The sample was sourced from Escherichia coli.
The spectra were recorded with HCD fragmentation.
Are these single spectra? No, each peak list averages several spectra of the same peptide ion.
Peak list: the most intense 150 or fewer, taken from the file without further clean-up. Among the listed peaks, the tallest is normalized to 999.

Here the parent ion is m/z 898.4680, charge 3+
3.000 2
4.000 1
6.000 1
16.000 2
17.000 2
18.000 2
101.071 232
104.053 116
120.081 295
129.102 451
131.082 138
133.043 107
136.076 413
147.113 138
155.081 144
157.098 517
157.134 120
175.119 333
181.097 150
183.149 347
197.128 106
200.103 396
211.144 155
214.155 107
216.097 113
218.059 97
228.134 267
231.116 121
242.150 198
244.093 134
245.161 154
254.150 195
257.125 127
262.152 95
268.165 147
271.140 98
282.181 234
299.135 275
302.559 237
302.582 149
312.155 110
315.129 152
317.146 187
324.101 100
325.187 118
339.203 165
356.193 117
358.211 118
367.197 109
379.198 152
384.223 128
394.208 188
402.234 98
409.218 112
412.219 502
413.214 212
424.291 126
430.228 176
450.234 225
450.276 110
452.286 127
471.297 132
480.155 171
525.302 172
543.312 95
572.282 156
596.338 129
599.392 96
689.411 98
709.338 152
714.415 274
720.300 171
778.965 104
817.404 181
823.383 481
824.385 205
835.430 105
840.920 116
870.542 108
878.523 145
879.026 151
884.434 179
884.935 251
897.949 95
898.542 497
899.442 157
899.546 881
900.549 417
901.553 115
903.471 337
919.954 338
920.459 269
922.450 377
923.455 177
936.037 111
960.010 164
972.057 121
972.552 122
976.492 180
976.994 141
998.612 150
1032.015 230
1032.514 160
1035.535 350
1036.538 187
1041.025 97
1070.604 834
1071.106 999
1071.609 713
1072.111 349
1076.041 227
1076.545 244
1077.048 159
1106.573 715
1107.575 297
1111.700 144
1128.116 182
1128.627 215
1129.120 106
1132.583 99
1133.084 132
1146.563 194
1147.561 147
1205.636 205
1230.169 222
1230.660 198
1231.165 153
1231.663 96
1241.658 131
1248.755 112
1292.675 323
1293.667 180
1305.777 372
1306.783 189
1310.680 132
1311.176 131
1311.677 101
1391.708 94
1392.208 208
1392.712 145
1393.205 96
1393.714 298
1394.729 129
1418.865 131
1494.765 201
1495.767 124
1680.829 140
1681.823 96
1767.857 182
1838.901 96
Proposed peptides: {"SAGTLLAQLASGETTSVALVNHYFSR": 0.99}
Molecular formula: C118H189N33O39 | Theoretical neutral mass: 2692.3820 Da | Matched intensity: 40%
Explained peaks: 101.07 is immonium Q | 120.08 is immonium F | 131.08 is a2 | 136.08 is immonium Y | 175.12 is y1 | 200.10 is int. AQ | 214.16 is int. QL-CO | 216.10 is b3 | 242.15 is int. QL | 262.15 is y2 | 299.14 is b4-H2O | 317.15 is b4 | 384.22 is int. AQLA | 402.23 is a5 | 409.22 is y3 | 412.22 is b5-H2O | 430.23 is b5 | 525.30 is b6-H2O | 543.31 is b6 | 572.28 is y4 | 596.34 is b7-H2O | 709.34 is y5 | 823.38 is y6 | 824.39 is y6 iso1 | 840.92 is y15++ | 884.43 is y16++ | 884.94 is y16++ iso1 | 919.95 is y17++ | 920.46 is y17++ iso1 | 922.45 is y7 | 923.46 is y7 iso1 | 976.49 is y18++ | 976.99 is y18++ iso1 | 1032.02 is y19-NH3++ | 1032.51 is y19-NH3++ iso1 | 1035.54 is y8 | 1036.54 is y8 iso1 | 1076.04 is y20++ | 1076.55 is y20++ iso1 | 1077.05 is y20++ iso2 | 1106.57 is y9 | 1107.58 is y9 iso1 | 1132.58 is y21++ | 1133.08 is y21++ iso1 | 1205.64 is y10 | 1292.68 is y11 | 1293.67 is y11 iso1 | 1393.71 is y12 | 1394.73 is y12 iso1 | 1494.77 is y13 | 1495.77 is y13 iso1 | 1680.83 is y15 | 1681.82 is y15 iso1 | 1767.86 is y16 | 1838.90 is y17